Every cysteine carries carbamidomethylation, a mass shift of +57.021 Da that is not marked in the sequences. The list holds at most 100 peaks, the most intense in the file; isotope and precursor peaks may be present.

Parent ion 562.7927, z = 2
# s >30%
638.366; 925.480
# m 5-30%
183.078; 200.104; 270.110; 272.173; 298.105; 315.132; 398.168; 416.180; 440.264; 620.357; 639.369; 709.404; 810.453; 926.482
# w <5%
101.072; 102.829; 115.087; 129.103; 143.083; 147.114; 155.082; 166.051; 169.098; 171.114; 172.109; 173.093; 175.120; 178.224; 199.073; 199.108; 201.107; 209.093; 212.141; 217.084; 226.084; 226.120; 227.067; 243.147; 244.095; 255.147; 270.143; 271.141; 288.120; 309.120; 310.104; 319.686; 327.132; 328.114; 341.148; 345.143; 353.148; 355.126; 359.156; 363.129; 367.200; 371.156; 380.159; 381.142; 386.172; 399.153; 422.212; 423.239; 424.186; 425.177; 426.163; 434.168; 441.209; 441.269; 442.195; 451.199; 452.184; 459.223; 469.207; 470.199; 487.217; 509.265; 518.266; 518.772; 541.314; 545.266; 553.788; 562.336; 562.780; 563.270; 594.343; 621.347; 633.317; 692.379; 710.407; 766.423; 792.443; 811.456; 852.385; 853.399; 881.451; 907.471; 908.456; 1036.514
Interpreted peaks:
y1: 175.12
y2: 272.17
y4: 440.26
y5: 541.31
y6: 638.37
y6 2+: 319.69
y7: 709.40
y8: 810.45
y9: 925.48
b2: 200.10
b3: 315.13
b4: 416.18
b5: 487.22
y2-NH3: 255.15
y4-NH3: 423.24
y6-H2O: 620.36
y7-NH3: 692.38
y8-H2O: 792.44
y9-H2O: 907.47
y9-NH3: 908.46
y10-NH3: 1036.51
y10-H2O 2+: 518.27
b2-NH3: 183.08
b3-NH3: 298.11
b4-H2O: 398.17
b4-NH3: 399.15
b5-H2O: 469.21
a2: 172.11
a5: 459.22
precursor-H2O 2+: 553.79
int(TA-H2O): 155.08
int(AP): 169.10
int(PT-CO): 171.11
int(TA): 173.09
int(DT-H2O): 199.07
int(PT): 199.11
int(DT): 217.08
int(QD): 244.10
int(DTA-H2O): 270.11
int(TAP): 270.14
int(DTA): 288.12
int(QDT-H2O): 327.13
int(QDT): 345.14
int(APTP): 367.20
immonium Q: 101.07
b2 isotope: 201.11
y4 isotope: 441.27
y10-H2O 2+ isotope: 518.77
y6 isotope: 639.37
y7 isotope: 710.41
y8 isotope: 811.46
y9 isotope: 926.48
Leading candidate: AQDTAPTPAPR
How sure: 99%
Mods: none; Precursor mass error: +7.7 ppm; Share of listed intensity explained: 84%; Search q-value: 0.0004; Neutral mass: 1123.571 Da; Peptide ends: one end was not made by the enzyme

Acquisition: Sample details: run type: standard; material: synthetic tryptic peptide pool. Instrument = Orbitrap Fusion ETD; fragmentation = HCD. Material: synthetic peptides.